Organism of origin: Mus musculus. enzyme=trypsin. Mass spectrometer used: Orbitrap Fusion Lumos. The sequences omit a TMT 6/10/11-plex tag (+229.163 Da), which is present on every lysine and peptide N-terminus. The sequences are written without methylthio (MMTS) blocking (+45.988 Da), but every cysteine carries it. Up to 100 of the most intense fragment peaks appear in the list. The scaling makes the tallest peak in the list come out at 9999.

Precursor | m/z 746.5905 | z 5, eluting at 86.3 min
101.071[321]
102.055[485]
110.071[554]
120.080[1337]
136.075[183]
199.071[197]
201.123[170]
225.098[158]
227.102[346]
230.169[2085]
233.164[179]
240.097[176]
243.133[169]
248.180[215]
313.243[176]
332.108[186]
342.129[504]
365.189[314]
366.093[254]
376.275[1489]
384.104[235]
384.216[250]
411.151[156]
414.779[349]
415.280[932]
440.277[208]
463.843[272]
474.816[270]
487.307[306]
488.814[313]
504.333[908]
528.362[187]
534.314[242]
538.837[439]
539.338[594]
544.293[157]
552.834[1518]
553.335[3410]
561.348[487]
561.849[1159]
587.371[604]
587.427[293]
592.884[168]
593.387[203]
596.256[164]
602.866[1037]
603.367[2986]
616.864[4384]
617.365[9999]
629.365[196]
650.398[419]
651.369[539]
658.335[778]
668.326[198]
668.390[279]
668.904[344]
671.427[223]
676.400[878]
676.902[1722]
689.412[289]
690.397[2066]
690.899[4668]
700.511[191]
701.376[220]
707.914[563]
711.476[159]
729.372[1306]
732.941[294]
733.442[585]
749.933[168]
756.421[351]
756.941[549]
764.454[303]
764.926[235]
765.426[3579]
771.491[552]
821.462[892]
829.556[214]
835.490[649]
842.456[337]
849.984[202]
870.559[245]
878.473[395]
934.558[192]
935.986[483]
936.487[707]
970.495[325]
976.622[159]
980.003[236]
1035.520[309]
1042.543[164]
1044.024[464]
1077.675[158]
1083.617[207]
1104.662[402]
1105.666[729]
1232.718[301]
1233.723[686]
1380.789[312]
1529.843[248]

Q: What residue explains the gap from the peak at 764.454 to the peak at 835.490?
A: Peak-to-peak difference 71.036; matches alanine (A), residue mass 71.037.

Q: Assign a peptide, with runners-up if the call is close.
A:
1) LKLLEEDDDPEDSEVICSFLVALM[Oxidation]QK (very strong, 99%)

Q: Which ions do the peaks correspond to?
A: 101.071 [imm. Q], 102.055 [imm. E], 120.080 [imm. F], 230.169 [tag ion], 376.275 [y1], 463.843 [b4++], 487.307 [y2-NH3], 504.333 [y2], 528.362 [b5++], 587.371 [y3-CH4SO], 592.884 [b6++], 593.387 [b6++ isotope], 650.398 [b7++], 651.369 [y3], 700.511 [b2], 707.914 [b8++], 756.421 [b9-H2O++], 764.454 [y4], 765.426 [b9++], 771.491 [y5-CH4SO], 835.490 [y5], 870.559 [y6-CH4SO], 878.473 [b11++], 934.558 [y6], 935.986 [b12++], 936.487 [b12++ isotope], 970.495 [b13-H2O++], 1035.520 [b14-NH3++], 1044.024 [b14++], 1529.843 [b9]

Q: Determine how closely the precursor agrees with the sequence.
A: The calculated m/z equals 746.5917; accordingly, the error equals -1.5 ppm.

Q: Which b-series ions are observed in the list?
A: b2, b4, b5, b6, b7, b8, b9, b11, b12 and b14.

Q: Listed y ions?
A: y1, y2, y3, y4, y5 and y6.